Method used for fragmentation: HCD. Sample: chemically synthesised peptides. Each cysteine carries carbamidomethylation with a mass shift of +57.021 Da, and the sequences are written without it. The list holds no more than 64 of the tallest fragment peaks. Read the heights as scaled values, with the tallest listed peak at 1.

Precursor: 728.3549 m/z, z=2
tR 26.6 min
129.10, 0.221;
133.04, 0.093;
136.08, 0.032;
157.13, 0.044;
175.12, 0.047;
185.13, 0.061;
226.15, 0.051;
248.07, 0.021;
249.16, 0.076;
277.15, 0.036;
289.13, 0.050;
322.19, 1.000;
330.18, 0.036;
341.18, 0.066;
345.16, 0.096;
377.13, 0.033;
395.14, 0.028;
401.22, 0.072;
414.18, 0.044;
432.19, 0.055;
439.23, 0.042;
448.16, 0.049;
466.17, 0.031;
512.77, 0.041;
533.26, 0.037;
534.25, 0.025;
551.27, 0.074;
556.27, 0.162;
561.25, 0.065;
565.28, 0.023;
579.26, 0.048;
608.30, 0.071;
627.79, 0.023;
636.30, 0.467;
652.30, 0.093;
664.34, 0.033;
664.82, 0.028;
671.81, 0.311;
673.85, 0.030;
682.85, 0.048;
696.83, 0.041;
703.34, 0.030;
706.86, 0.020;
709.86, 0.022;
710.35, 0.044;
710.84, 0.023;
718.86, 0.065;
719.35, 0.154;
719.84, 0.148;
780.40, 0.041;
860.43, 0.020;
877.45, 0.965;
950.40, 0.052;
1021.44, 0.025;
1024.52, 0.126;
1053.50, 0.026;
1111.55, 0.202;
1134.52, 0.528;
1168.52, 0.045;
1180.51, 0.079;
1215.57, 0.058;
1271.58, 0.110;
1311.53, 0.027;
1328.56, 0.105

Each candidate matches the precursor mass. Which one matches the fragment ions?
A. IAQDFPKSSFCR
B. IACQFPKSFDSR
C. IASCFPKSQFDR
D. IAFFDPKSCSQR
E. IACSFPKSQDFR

E. Count of matched b and y ions: 5 for A, 8 for B, 14 for C, 5 for D and 19 for E.

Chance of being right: 99%
What each peak is:
175.12 → y1
322.19 → y2
565.28 → y4
652.30 → y5
780.40 → y6
877.45 → y7
439.23 → y7++
1024.52 → y8
512.77 → y8++
1111.55 → y9
556.27 → y9++
1271.58 → y10
636.30 → y10++
671.81 → y11++
185.13 → b2
345.16 → b3
432.19 → b4
579.26 → b5
1134.52 → b10
627.79 → y10-NH3++
414.18 → b4-H2O
561.25 → b5-H2O
157.13 → a2
719.35 → p-H2O++
719.84 → p-NH3++
226.15 → PK internal
248.07 → CS internal
377.13 → CSF-H2O internal
395.14 → CSF internal
466.17 → ACSF internal
703.34 → PKSQDF internal
133.04 → imm C(cam)